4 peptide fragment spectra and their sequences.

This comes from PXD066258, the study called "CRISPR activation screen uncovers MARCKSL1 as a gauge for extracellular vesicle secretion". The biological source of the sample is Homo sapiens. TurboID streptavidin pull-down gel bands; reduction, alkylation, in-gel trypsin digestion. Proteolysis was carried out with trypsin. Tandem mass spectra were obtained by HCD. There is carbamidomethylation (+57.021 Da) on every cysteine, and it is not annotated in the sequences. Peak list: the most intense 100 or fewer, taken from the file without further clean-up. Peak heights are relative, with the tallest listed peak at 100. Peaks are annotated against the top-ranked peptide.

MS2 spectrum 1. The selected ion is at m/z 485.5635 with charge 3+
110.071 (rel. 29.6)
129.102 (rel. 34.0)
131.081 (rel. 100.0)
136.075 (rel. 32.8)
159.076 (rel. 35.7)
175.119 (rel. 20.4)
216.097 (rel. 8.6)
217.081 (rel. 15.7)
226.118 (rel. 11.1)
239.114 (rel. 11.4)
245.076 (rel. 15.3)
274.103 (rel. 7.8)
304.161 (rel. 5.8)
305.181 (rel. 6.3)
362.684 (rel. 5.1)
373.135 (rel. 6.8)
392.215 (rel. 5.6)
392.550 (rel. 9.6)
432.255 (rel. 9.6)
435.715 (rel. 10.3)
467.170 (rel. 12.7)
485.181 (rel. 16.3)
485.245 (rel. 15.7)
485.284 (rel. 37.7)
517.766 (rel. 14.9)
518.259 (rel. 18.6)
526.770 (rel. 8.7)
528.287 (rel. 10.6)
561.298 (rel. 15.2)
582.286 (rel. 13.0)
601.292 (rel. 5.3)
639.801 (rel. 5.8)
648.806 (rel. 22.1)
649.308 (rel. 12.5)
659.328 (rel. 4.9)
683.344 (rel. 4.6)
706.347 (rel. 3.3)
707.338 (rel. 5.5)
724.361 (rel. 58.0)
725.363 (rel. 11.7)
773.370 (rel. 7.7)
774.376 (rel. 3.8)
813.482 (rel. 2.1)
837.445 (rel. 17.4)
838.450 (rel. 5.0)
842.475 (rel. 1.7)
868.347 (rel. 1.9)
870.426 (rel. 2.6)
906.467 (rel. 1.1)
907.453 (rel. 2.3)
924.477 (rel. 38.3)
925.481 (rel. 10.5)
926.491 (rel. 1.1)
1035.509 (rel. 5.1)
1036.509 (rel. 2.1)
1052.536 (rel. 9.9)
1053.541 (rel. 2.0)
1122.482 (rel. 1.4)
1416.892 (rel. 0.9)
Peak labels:
| m/z | ion |
|---|---|
| 175.119 | y1 +R |
| 304.161 | y2 +E |
| 432.255 | y3 +K |
| 561.298 | y4 +E |
| 724.361 | y5 +Y |
| 362.684 | y5^2 |
| 837.445 | y6 +I |
| 924.477 | y7 +S |
| 1052.536 | y8 +Q |
| 526.770 | y8^2 |
| 648.806 | y10^2 +DE |
| 159.076 | b2 +SA |
| 274.103 | b3 +D |
| 706.347 | y5-H2O |
| 707.338 | y5-NH3 |
| 906.467 | y7-H2O |
| 907.453 | y7-NH3 |
| 1035.509 | y8-NH3 |
| 517.766 | y8-H2O^2 |
| 518.259 | y8-NH3^2 |
| 582.286 | y9-H2O^2 |
| 639.801 | y10-H2O^2 |
| 131.081 | a2 |
| 216.097 | internal-QS |
| 217.081 | internal-DE-CO |
| 245.076 | internal-DE |
| 373.135 | internal-DEQ |
| 136.075 | imm. Y |
| 649.308 | y10^2+i |
| 725.363 | y5+i |
| 838.450 | y6+i |
| 925.481 | y7+i |
| 926.491 | y7+2i |
| 1036.509 | y8-NH3+i |
| 1053.541 | y8+i |
Interpretation: SADEQSIYEKER, almost certain, 99%

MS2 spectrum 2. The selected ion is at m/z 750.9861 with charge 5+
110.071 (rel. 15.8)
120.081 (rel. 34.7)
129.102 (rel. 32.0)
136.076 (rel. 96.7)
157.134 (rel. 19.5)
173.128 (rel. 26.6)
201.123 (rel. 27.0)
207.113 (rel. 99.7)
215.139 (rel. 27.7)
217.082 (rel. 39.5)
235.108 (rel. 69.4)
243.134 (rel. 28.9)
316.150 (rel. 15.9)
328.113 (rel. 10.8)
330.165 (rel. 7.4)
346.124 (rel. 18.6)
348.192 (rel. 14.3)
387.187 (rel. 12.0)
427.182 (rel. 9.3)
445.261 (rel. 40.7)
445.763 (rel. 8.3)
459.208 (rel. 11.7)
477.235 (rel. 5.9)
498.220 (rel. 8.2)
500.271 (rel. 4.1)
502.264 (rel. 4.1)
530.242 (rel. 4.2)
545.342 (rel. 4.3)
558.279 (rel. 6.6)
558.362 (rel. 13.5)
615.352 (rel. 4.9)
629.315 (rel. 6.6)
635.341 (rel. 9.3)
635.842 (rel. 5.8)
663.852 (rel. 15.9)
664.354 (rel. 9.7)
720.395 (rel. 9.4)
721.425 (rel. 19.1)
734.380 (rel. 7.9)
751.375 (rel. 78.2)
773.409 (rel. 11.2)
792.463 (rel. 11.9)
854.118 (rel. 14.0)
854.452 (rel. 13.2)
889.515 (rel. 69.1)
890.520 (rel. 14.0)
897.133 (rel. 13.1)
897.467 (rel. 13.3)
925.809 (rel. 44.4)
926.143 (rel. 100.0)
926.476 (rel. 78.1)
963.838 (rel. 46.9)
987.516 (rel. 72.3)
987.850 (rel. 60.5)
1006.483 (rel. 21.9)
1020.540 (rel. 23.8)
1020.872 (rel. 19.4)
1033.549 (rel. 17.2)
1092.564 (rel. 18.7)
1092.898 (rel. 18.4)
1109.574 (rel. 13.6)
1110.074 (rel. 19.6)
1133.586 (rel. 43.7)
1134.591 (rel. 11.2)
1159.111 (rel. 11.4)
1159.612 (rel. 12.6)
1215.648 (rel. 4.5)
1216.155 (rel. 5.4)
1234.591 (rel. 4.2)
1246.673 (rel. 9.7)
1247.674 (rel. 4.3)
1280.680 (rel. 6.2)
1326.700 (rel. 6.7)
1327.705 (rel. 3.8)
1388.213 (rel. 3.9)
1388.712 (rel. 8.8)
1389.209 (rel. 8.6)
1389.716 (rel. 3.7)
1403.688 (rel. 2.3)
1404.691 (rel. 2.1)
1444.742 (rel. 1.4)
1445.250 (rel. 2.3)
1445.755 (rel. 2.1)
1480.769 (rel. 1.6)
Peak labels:
| m/z | ion |
|---|---|
| 545.342 | y4 |
| 1033.549 | y8 |
| 635.341 | y10^2 +HV |
| 1326.700 | y11 +G |
| 663.852 | y11^2 |
| 720.395 | y12^2 +L |
| 1109.574 | y19^2 |
| 1159.111 | y20^2 +V |
| 1215.648 | y21^2 +L |
| 1388.213 | y24^2 +SEE |
| 925.809 | y24^3 |
| 1444.742 | y25^2 +I |
| 235.108 | b2 +AY |
| 348.192 | b3 +L |
| 477.235 | b4 +E |
| 207.113 | a2 |
| 316.150 | internal-SEV |
| 328.113 | internal-ESE-H2O |
| 330.165 | internal-LES |
| 346.124 | internal-ESE |
| 387.187 | internal-SEVA |
| 459.208 | internal-LESE |
| 110.071 | imm. H |
| 136.076 | imm. Y |
| 635.842 | y10^2+i |
| 664.354 | y11^2+i |
| 926.143 | y24^3+i |
| 926.476 | y24^3+2i |
| 1110.074 | y19^2+i |
| 1159.612 | y20^2+i |
| 1216.155 | y21^2+i |
| 1327.705 | y11+i |
| 1388.712 | y24^2+i |
| 1389.209 | y24^2+2i |
| 1389.716 | y24^2+3i |
| 1445.250 | y25^2+i |
| 1445.755 | y25^2+2i |
Interpretation: AYLESEVAISEELVQKYSNSALGHVNCTIKELR, highly likely, 90%

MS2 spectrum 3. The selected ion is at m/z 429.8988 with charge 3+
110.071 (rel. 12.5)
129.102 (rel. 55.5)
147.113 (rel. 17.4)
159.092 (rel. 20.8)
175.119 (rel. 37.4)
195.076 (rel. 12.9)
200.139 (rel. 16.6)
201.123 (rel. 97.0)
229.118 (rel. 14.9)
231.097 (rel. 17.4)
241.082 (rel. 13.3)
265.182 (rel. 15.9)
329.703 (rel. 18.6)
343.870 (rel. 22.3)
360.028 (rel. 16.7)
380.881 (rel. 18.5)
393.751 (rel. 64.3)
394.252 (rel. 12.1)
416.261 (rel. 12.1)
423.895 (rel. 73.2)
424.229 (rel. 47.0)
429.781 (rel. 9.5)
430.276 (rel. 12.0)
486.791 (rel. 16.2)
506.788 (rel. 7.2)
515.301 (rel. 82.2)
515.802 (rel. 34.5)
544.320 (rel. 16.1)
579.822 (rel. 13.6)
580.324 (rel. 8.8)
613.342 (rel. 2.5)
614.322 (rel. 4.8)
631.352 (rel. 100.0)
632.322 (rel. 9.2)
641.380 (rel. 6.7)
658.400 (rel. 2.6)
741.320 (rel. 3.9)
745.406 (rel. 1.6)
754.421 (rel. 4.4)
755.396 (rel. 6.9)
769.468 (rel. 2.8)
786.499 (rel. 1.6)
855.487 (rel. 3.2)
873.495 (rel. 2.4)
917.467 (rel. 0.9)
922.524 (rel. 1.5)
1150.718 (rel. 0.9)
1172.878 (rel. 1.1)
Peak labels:
| m/z | ion |
|---|---|
| 175.119 | y1 +R |
| 265.182 | y4^2 +VVR |
| 658.400 | y5 +E |
| 329.703 | y5^2 |
| 786.499 | y6 +K |
| 393.751 | y6^2 |
| 486.791 | y7^2 +W |
| 515.301 | y8^2 +G |
| 343.870 | y8^3 |
| 579.822 | y9^2 +E |
| 769.468 | y6-NH3 |
| 506.788 | y8-NH3^2 |
| 241.082 | b2-H2O |
| 741.320 | b6-H2O |
| 231.097 | a2 |
| 423.895 | prec-H2O^3 |
| 201.123 | internal-EV-CO |
| 229.118 | internal-EV |
| 159.092 | imm. W |
| 394.252 | y6^2+i |
| 424.229 | prec-H2O^3+i |
| 515.802 | y8^2+i |
| 580.324 | y9^2+i |
Interpretation: EEGWKEVVRR, almost certain, 99%

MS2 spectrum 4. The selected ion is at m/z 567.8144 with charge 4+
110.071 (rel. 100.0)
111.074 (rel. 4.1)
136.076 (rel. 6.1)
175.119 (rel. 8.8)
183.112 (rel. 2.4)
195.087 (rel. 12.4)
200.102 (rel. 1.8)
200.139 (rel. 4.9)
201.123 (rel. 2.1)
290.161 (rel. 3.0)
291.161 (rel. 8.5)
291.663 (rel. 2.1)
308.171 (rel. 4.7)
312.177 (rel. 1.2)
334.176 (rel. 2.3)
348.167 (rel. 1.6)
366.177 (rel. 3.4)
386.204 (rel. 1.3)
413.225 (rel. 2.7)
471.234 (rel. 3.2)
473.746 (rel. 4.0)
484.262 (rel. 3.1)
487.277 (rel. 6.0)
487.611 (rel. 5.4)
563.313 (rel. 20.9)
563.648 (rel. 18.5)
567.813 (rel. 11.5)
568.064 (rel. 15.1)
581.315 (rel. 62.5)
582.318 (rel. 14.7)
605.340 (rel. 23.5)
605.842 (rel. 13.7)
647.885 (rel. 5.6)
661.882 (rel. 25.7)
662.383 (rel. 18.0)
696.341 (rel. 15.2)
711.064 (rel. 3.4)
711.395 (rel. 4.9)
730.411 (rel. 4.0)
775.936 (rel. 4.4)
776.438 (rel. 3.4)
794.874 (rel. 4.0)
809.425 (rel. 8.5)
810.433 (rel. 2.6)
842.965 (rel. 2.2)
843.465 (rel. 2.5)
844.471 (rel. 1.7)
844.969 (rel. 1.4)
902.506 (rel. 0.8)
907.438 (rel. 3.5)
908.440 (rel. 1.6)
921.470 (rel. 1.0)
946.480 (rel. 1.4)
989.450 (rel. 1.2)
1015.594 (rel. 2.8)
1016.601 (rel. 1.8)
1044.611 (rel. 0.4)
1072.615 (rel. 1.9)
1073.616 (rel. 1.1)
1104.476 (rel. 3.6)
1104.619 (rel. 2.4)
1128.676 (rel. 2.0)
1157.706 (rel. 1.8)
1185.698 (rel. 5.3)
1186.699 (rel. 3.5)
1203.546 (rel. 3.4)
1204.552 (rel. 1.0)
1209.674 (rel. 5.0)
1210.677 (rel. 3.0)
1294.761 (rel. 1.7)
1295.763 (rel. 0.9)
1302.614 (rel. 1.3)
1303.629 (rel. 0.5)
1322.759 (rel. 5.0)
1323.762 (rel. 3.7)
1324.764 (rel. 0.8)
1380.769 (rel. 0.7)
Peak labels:
| m/z | ion |
|---|---|
| 175.119 | y1 +R |
| 312.177 | y2 +H |
| 413.225 | y3 +T |
| 484.262 | y4 +A |
| 581.315 | y5 +P |
| 291.161 | y5^2 |
| 696.341 | y6 +D |
| 809.425 | y7 +I |
| 946.480 | y8 +H |
| 473.746 | y8^2 |
| 842.965 | y15^2 |
| 711.064 | y19^3 |
| 195.087 | b2 +HG |
| 308.171 | b3 +L |
| 471.234 | b4 +Y |
| 1209.674 | b11 |
| 605.340 | b11^2 |
| 1322.759 | b12 +I |
| 661.882 | b12^2 |
| 730.411 | b13^2 +H |
| 487.277 | b13^3 |
| 563.313 | b15^3 +ID |
| 290.161 | b3-H2O |
| 1294.761 | a12 |
| 567.813 | prec^4 |
| 183.112 | internal-VT-H2O |
| 201.123 | internal-VT |
| 334.176 | internal-GLY |
| 366.177 | internal-HID |
| 110.071 | imm. H |
| 136.076 | imm. Y |
| 111.074 | imm. H+i |
| 291.663 | y5^2+i |
| 487.611 | b13^3+i |
| 563.648 | b15^3+i |
| 568.064 | prec^4+i |
| 582.318 | y5+i |
| 605.842 | b11^2+i |
| 662.383 | b12^2+i |
| 711.395 | y19^3+i |
| 810.433 | y7+i |
| 843.465 | y15^2+i |
| 1210.677 | b11+i |
| 1295.763 | a12+i |
| 1323.762 | b12+i |
| 1324.764 | b12+2i |
Interpretation: HGLYLPTRVTAIHIDPATHR, almost certain, 99%